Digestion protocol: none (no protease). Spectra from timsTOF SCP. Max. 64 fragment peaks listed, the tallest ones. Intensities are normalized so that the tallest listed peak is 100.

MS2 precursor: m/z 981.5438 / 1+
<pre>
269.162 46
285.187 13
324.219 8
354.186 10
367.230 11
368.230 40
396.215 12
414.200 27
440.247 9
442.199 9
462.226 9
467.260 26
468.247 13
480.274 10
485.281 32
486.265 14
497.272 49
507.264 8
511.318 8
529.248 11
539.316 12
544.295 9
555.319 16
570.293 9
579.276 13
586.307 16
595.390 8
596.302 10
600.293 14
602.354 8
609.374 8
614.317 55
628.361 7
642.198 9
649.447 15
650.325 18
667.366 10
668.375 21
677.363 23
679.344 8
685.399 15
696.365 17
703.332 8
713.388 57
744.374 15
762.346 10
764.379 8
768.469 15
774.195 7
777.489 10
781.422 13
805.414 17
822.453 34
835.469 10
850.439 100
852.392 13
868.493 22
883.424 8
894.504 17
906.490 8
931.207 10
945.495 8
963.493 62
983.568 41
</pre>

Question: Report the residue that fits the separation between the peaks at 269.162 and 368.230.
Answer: They sit 99.068 apart, and that matches valine (V) (residue mass 99.068).

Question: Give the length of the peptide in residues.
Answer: 9 residues in total.

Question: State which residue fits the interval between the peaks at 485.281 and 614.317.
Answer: The gap equals 129.036 and corresponds to glutamate (E), which has a residue mass of 129.043.

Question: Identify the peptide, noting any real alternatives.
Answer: SLNGLEVHL, 0.99

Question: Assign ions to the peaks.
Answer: 850.439 [b8]; 713.388 [b7]; 614.317 [b6]; 497.272 [y4]; 269.162 [y2]; 368.230 [y3]; 822.453 [a8]; 485.281 [b5]; 414.200 [NGLE internal]; 467.260 [b5-18]; 894.504 [y8]; 696.365 [b7-17]; 685.399 [a7]; 468.247 [b5-17]; 781.422 [y7]; 596.302 [b6-18]